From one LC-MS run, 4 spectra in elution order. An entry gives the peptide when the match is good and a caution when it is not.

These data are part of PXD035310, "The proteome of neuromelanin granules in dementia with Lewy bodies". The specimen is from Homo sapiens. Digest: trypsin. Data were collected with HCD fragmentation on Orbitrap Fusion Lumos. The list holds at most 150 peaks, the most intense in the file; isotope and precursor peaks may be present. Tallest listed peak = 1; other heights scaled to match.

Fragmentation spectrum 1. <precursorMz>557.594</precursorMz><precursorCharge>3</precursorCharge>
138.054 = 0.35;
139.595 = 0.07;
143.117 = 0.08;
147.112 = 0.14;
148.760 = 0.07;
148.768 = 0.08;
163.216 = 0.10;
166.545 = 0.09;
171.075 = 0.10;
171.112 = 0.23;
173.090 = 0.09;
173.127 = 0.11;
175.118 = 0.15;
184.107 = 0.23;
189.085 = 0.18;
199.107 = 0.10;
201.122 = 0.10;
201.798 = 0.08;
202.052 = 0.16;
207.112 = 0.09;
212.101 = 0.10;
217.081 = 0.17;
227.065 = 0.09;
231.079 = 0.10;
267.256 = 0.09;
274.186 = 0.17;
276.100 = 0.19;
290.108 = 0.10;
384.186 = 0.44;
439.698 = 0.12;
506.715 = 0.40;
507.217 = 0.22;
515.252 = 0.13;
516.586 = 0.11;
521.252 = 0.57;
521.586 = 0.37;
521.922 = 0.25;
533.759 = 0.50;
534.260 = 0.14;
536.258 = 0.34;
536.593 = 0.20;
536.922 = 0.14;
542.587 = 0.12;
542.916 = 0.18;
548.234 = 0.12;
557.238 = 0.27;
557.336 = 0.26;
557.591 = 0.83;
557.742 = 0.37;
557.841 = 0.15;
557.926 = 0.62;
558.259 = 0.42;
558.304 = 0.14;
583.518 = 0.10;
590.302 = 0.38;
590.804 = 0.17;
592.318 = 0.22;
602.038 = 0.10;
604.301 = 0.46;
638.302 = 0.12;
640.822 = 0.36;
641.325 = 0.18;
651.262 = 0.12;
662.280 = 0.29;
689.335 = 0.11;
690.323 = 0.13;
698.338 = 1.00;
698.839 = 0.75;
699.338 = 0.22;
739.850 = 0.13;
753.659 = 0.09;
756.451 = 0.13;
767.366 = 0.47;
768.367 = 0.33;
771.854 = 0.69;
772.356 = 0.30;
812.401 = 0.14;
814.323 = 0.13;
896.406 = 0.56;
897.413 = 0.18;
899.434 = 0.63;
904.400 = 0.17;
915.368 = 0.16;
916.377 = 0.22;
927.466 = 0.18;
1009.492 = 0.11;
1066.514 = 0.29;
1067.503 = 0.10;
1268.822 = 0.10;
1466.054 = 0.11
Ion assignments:
143.117,int(LG-CO)
171.112,int(LG)
175.118,y1
189.085,int(DT-CO)
212.101,b2-CH4SO
217.081,int(DT)
276.100,b2
384.186,y6²⁺
439.698,y7-H2O²⁺
533.759,y9²⁺
534.260,y9²⁺ isotope
536.258,precursor-CH4SO³⁺
536.593,precursor-CH4SO³⁺ isotope
557.591,precursor³⁺
557.926,precursor³⁺ isotope
558.259,precursor³⁺ 2nd isotope
590.302,y10²⁺
590.804,y10²⁺ isotope
604.301,y5
640.822,y11²⁺
641.325,y11²⁺ isotope
662.280,b6
689.335,y12-H2O²⁺
698.338,y12²⁺
698.839,y12²⁺ isotope
699.338,y12²⁺ 2nd isotope
767.366,y6
768.367,y6 isotope
771.854,y13²⁺
772.356,y13²⁺ isotope
896.406,y7
897.413,y7 isotope
904.400,b8
1009.492,y8
1066.514,y9
Likeliest peptide: (+57.02)-AM(+15.99)DTLGIEYGDKER
Estimated probability: 80%
Close rivals: -

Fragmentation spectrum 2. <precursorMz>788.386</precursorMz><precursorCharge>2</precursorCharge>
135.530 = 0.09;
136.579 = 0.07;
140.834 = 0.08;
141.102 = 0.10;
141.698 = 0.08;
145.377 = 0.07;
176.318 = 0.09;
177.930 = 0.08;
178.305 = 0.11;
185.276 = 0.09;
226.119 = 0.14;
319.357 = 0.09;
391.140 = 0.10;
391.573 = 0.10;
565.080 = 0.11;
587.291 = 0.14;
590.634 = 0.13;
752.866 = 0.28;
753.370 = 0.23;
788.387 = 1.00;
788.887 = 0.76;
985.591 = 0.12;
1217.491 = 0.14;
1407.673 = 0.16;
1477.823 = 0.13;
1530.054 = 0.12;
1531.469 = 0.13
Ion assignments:
141.102,a2
226.119,b3
752.866,y13²⁺
753.370,y13²⁺ isotope
788.387,precursor²⁺
788.887,precursor²⁺ isotope
1217.491,b11
1407.673,y12
Likeliest peptide: APGAE(+57.02)EYAQQDVLK
Estimated probability: 15%
Close rivals: APGAEE(+57.02)YAQQDVLK 10%; APGAEEYAQQD(+57.02)VLK 10%
Localization is not certain.

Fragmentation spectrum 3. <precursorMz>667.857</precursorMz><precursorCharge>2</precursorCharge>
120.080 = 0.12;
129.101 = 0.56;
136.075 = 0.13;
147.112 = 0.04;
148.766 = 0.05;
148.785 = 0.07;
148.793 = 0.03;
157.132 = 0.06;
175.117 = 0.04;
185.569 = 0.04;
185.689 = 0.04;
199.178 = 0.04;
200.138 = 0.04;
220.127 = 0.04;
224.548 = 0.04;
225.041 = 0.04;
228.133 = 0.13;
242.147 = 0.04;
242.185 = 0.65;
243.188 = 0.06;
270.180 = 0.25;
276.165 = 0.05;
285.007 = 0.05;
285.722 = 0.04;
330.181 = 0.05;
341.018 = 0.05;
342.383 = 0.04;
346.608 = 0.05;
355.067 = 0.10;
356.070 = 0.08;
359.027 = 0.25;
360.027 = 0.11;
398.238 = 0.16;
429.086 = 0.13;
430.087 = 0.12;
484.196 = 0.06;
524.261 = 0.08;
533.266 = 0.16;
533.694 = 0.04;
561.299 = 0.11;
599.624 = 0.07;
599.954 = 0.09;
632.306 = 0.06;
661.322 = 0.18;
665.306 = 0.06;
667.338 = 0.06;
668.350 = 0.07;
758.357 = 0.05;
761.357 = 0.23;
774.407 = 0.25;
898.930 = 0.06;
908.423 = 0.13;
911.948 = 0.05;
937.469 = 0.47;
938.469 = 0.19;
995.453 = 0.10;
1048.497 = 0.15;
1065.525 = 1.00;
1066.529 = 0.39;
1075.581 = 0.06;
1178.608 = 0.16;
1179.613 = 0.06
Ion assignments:
129.101,a1
136.075,imm Y
175.117,y1
242.147,int(LQ)
242.185,a2
243.188,a2 isotope
270.180,b2
276.165,y2
398.238,b3
524.261,y8-H2O²⁺
533.266,y4
561.299,b4
661.322,y5
774.407,y6
937.469,y7
938.469,y7 isotope
1048.497,y8-NH3
1065.525,y8
1066.529,y8 isotope
1178.608,y9
1179.613,y9 isotope
Likeliest peptide: (+57.02)-VLQYLQQETR
Estimated probability: 80%
Close rivals: -

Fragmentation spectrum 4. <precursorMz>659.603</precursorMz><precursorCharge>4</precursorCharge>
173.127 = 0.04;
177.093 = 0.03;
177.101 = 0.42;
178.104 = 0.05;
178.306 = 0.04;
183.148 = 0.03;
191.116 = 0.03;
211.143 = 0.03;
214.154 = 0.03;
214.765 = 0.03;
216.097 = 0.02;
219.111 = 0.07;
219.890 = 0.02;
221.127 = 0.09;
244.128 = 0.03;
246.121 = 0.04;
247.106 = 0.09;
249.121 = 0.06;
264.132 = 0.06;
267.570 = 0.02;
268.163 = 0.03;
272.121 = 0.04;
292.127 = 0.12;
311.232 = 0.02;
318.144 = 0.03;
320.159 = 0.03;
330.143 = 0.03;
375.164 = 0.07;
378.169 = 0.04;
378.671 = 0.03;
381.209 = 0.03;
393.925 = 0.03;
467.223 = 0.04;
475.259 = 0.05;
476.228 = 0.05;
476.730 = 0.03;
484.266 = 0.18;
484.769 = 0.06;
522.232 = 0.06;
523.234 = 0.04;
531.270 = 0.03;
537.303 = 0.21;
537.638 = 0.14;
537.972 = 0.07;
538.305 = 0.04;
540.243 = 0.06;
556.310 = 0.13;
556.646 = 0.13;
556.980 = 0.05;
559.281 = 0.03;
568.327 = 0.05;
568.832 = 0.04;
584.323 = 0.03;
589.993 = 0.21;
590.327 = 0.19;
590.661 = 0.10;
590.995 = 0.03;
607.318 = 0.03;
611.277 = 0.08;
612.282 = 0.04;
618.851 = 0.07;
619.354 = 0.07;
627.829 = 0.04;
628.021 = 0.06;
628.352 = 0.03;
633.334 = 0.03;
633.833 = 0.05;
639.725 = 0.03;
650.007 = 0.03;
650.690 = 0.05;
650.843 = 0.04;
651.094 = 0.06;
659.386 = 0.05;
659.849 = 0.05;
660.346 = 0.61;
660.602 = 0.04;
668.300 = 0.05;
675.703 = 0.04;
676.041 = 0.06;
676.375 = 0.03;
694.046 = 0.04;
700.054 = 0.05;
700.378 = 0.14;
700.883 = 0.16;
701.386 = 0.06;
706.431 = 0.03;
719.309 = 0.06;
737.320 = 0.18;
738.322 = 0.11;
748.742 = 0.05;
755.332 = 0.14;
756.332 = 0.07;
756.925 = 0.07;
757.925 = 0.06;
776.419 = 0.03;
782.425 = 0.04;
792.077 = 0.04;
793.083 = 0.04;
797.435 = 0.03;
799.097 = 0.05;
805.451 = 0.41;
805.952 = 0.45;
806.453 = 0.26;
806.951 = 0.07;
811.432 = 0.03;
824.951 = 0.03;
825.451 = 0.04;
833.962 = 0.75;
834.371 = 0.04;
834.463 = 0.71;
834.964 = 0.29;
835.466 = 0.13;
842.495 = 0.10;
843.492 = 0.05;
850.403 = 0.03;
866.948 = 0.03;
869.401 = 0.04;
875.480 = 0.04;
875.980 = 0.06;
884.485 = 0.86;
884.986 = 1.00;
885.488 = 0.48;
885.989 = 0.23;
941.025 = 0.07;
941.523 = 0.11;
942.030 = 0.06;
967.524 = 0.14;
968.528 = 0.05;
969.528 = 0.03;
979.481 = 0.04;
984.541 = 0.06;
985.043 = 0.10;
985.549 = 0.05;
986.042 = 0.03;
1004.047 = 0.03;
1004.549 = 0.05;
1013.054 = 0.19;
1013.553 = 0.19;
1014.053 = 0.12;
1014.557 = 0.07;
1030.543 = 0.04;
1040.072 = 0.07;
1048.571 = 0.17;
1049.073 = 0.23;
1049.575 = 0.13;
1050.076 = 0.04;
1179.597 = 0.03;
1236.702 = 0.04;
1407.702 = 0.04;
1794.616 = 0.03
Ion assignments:
177.101,a1
178.104,a1 isotope
183.148,int(PL-CO)
191.116,int(FA-CO)
211.143,int(PL)
216.097,int(AGS)
219.111,int(FA)
221.127,int(TF-CO)
249.121,int(TF)
264.132,a2
268.163,int(GPL)
292.127,b2
320.159,int(TFA)
375.164,b3-H2O
522.232,b4-H2O
523.234,b4-H2O isotope
537.303,y14³⁺
537.638,y14³⁺ isotope
537.972,y14³⁺ 2nd isotope
538.305,y14³⁺ 3rd isotope
540.243,b4
556.310,y15³⁺
556.646,y15³⁺ isotope
556.980,y15³⁺ 2nd isotope
568.327,y10²⁺
568.832,y10²⁺ isotope
589.993,y16³⁺
590.327,y16³⁺ isotope
590.661,y16³⁺ 2nd isotope
590.995,y16³⁺ 3rd isotope
611.277,b5
612.282,b5 isotope
618.851,y11²⁺
619.354,y11²⁺ isotope
668.300,b6
675.703,y19³⁺
676.041,y19³⁺ isotope
676.375,y19³⁺ 2nd isotope
700.378,y12²⁺
700.883,y12²⁺ isotope
701.386,y12²⁺ 2nd isotope
737.320,b7-H2O
738.322,b7-H2O isotope
755.332,b7
756.332,b7 isotope
756.925,y13²⁺
805.451,y14²⁺
805.952,y14²⁺ isotope
806.453,y14²⁺ 2nd isotope
806.951,y14²⁺ 3rd isotope
824.951,y15-H2O²⁺
825.451,y15-NH3²⁺
833.962,y15²⁺
834.463,y15²⁺ isotope
834.964,y15²⁺ 2nd isotope
835.466,y15²⁺ 3rd isotope
842.495,y8
843.492,y8 isotope
850.403,b8-H2O
875.480,y16-H2O²⁺
875.980,y16-NH3²⁺
884.485,y16²⁺
884.986,y16²⁺ isotope
885.488,y16²⁺ 2nd isotope
885.989,y16²⁺ 3rd isotope
941.025,y17²⁺
941.523,y17²⁺ isotope
942.030,y17²⁺ 2nd isotope
984.541,y18²⁺
985.043,y18²⁺ isotope
985.549,y18²⁺ 2nd isotope
986.042,y18²⁺ 3rd isotope
1004.047,y19-H2O²⁺
1004.549,y19-NH3²⁺
1013.054,y19²⁺
1013.553,y19²⁺ isotope
1014.053,y19²⁺ 2nd isotope
1014.557,y19²⁺ 3rd isotope
1048.571,y20²⁺
1049.073,y20²⁺ isotope
1049.575,y20²⁺ 2nd isotope
1050.076,y20²⁺ 3rd isotope
1236.702,y11
Likeliest peptide: (+57.02)-FSTFAGSITGPLYTHRPPITISSK
Estimated probability: 65%
Close rivals: -